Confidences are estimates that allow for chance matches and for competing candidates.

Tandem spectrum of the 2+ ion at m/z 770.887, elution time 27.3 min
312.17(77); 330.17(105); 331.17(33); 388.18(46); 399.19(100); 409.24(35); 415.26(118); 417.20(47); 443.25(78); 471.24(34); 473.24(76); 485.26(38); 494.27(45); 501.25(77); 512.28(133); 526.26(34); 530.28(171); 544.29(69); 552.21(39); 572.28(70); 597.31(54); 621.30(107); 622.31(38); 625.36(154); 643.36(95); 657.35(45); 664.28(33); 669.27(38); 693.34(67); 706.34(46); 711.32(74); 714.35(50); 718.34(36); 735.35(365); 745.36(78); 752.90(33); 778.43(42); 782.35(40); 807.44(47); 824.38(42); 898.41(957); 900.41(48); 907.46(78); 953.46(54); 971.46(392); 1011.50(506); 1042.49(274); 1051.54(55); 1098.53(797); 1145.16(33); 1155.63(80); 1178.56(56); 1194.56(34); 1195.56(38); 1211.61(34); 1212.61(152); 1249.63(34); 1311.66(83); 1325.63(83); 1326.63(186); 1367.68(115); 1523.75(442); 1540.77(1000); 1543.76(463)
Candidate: LTDLSLYNNC(+57.02)ISK
Confidence: 0.99
PTMs: carbamidomethylation on C10
Elemental formula: C66H109N17O23S
Bonds covered: 9 of 12
Measured neutral mass: 1539.759 Da
Annotated peaks:
y5	621.30
y6	735.35
y7	898.41
y8	1011.50
y9	1098.53
y10	1211.61
y11	1326.63
y12 2+	714.35
b3	330.17
b4	443.25
b5	530.28
b6	643.36
b10	1194.56
y10-H2O 2+	597.31
b6-H2O	625.36
a4	415.26
precursor	1540.77
internal TDLS	417.20
b10 iso1	1195.56

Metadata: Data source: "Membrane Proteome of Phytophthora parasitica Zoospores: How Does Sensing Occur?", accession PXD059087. Sampled organism(s): Phytophthora nicotianae. The sample: material: zoospore flagella membrane fraction; time: zoospore stage; medium: V8 liquid medium, then 2% water agar for 7 days, zoospores released in water; extract: membrane-enriched (Mem-PER), SDS-PAGE gel band in-gel tryptic digest. Proteolytic enzyme: trypsin. For these measurements the instrument was timsTOF Pro.